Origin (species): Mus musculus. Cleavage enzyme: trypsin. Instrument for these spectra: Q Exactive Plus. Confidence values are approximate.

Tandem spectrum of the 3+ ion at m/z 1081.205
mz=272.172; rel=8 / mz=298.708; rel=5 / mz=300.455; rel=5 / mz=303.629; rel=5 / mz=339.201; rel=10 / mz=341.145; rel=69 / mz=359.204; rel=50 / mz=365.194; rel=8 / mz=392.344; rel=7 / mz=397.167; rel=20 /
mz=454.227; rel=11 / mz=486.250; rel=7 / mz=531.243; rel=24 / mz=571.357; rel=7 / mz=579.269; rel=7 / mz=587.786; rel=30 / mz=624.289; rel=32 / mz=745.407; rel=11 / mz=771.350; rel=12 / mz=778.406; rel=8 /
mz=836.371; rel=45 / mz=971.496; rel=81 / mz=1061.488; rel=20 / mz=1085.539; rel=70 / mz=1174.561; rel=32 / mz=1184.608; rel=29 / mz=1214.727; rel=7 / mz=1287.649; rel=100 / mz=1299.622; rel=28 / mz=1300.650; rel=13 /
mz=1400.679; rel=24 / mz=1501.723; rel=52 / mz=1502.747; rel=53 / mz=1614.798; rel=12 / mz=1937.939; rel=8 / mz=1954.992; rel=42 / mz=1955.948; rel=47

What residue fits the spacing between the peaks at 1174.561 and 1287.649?
Spacing 113.088 -> leucine or isoleucine (L/I), residue mass 113.084.

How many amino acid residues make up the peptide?
Residues: 28.

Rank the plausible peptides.
#1 MQHLNPDPQLIPDQITTDVNPEC[+71.0371]LVSPR: strong, 90%

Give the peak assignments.
b(11) at 1287.649; y(8) at 971.496; y(9) at 1085.539; internal DPQ at 341.145; y(13) at 1501.723; y(3) at 359.204; b(7) at 836.371; b(5) at 624.289; b(10) at 1174.561; b(10) 2+ at 587.786; y(10) at 1184.608; y(11) at 1299.622; b(9) 2+ at 531.243; y(12) at 1400.679; b(3) at 397.167; b(9) at 1061.488; y(23)-H2O 2+ at 1300.650; y(14) at 1614.798; internal DPQL at 454.227; y(6) at 745.407; internal PQL at 339.201; internal HLN at 365.194; y(17)-NH3 at 1937.939; y(2) at 272.172; b(10)-NH3 2+ at 579.269; y(5) at 571.357; y(8) 2+ at 486.250

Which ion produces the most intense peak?
The m/z 1287.649 peak is b(11), meaning the first 11 residues (MQHLNPDPQLI), charge 1+.

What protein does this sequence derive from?
Fermitin family homolog 2 (Fermt2, Q8CIB5), residues 498 to 525.

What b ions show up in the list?
b3, b5, b7, b9, b10 and b11.